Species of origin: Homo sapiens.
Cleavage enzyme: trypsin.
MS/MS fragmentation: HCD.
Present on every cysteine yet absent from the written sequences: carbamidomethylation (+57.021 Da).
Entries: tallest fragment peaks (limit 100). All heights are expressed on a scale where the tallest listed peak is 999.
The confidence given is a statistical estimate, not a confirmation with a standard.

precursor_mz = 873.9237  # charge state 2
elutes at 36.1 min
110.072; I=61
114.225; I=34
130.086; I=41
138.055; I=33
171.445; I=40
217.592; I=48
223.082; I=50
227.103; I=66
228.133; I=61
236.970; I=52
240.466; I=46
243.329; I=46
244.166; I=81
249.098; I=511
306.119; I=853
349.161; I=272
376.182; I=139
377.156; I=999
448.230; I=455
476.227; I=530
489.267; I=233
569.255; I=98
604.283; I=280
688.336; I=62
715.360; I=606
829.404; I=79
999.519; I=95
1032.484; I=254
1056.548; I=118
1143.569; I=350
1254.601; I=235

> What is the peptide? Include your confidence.
[Gln->pyro-Glu]-QHGAVQSGGLNPELNDK
How sure: high

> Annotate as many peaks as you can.
110.07,imm(H)
130.09,y1-NH3+
227.10,int. PE
228.13,int. VQ
249.10,b2+
306.12,b3+
349.16,a4+
376.18,y3+
377.16,b4+
448.23,a5+
476.23,b5+
489.27,y4+
569.26,int. PELND
604.28,b6+
715.36,y6+
829.40,y7+
999.52,y9+
1032.48,b11+
1143.57,y11+
1254.60,y12-NH3+

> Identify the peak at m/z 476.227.
At m/z 476.227 the ion is b5+, which denotes the first 5 residues (QHGAV), charge 1+.